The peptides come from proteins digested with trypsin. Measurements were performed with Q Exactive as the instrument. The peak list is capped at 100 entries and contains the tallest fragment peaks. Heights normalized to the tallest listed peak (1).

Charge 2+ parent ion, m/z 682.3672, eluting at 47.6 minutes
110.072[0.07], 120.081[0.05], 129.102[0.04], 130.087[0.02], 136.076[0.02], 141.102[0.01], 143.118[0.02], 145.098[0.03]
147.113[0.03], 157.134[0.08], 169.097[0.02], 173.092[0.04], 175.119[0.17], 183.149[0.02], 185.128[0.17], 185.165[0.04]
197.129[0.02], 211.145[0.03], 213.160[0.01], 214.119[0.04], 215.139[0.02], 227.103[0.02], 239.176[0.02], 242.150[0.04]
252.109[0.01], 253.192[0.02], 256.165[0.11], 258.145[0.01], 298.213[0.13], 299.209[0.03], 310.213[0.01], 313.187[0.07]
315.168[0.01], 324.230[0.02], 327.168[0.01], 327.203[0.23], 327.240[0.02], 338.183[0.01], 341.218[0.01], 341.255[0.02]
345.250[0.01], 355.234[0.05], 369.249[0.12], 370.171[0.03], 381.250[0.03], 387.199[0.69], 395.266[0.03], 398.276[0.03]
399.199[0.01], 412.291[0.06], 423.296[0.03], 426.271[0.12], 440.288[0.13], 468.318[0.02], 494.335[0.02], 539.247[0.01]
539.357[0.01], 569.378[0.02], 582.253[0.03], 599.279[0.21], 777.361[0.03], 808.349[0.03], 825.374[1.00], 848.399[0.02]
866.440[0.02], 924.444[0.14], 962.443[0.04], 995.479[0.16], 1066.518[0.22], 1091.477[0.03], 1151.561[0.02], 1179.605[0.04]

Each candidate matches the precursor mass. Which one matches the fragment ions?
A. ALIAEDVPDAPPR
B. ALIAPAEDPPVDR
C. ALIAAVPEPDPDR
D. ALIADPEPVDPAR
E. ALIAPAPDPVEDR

C, sequence ALIAAVPEPDPDR. b and y ions matched: 8 for A, 7 for B, 13 for C, 7 for D and 7 for E.

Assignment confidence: very strong
Assignments:
157.134	a2
175.119	y1
185.128	b2
197.129	int VP
227.103	int PE
242.150	int AAV
256.165	int IAA
298.213	b3
341.255	a4
355.234	int IAAV
369.249	b4
370.171	y3-NH3
387.199	y3
412.291	a5
440.288	b5
539.357	b6
582.253	y5-NH3
599.279	y5
808.349	y7-NH3
825.374	y7
924.444	y8
995.479	y9
1066.518	y10
1179.605	y11